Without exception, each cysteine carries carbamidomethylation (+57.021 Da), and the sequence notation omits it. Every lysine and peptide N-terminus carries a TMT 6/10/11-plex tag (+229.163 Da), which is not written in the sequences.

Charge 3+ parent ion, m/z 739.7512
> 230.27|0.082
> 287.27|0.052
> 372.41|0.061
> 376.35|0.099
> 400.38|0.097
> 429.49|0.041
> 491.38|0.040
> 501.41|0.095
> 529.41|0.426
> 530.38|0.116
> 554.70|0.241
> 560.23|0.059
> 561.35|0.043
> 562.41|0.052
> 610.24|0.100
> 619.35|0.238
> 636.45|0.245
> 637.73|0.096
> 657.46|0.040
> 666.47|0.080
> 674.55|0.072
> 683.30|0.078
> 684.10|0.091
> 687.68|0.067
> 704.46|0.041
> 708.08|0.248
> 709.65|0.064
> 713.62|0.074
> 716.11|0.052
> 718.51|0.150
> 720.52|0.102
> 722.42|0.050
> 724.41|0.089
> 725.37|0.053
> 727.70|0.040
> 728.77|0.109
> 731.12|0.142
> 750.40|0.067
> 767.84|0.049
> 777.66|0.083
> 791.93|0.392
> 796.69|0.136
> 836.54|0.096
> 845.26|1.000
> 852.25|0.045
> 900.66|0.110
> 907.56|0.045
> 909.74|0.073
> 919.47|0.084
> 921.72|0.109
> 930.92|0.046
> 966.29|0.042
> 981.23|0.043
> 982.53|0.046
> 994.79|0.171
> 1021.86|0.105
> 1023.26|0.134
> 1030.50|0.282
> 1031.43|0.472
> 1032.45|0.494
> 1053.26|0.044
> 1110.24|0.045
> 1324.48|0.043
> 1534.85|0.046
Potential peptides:
1) GLEPPEEEKNPYK, probability 0.99
Modifications: only the fixed ones
Calculated monoisotopic mass: 2216.2297 Da
Share of listed intensity explained: 46%
Backbone bonds with an ion: 9 of 12
Protein: DNA (cytosine-5)-methyltransferase 3A (DNMT3A, Q9Y6K1)
Location: 421-433
Identified fragments: 287.27 = b1, 372.41 = a2, 376.35 = y1, 400.38 = b2, 491.38 = b7^2+, 501.41 = a3, 529.41 = b3, 530.38 = b3 isotope, 554.70 = y5^2+, 619.35 = y6^2+ or y3-NH3, 636.45 = y3, 674.55 = y7-H2O^2+, 750.40 = y4, 791.93 = b10^2+, 796.69 = y9^2+, 845.26 = y10^2+, 900.66 = y11-H2O^2+, 909.74 = y11^2+, 921.72 = b12^2+, 966.29 = y12^2+

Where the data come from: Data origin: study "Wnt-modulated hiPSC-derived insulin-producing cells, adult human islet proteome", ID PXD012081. Origin (species): Homo sapiens. Sample details: run type: fraction series; material: hiPSC-derived pancreatic endocrine cells and adult pancreatic islets (mixed in TMT pool); extract: basic pH reversed-phase peptide fraction. Digestion was done with trypsin. The spectra come from Orbitrap Fusion, and fragmentation was by CID. Fragment masses are of low resolution, good to about 0.5 m/z.